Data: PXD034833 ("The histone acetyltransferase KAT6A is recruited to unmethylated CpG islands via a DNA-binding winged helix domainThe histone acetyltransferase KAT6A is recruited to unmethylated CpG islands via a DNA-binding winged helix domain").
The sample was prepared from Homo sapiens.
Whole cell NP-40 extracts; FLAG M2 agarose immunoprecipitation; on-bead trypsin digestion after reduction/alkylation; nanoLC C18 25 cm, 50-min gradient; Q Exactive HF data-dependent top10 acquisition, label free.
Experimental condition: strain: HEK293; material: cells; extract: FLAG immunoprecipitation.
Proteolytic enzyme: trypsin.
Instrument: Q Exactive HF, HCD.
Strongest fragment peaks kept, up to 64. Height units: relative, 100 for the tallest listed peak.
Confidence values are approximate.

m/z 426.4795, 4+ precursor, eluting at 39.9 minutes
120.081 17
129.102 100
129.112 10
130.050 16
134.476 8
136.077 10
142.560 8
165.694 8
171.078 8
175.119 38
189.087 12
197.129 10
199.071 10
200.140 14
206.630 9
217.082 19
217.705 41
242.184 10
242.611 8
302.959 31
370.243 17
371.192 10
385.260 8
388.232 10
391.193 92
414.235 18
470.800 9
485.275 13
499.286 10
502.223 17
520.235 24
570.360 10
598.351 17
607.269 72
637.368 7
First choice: AKDVAIKQIESESER
ID confidence: 0.99
Mass error: -0.5 ppm; Share of listed intensity explained: 57%; Bond coverage: 8 of 14; Organism: Homo sapiens; Neutral mass: 1701.889 Da
What each peak is:
129.112,Imm-R
175.119,y1
189.087,int. ES-CO
199.071,int. ES-H2O
200.140,b2
217.082,int. ES
242.184,int. IK
370.243,int. IKQ
371.192,int. QIE
391.193,y3
414.235,b4
485.275,b5
499.286,int. KQIE
502.223,y4-H2O
520.235,y4
570.360,a6
598.351,b6
607.269,y5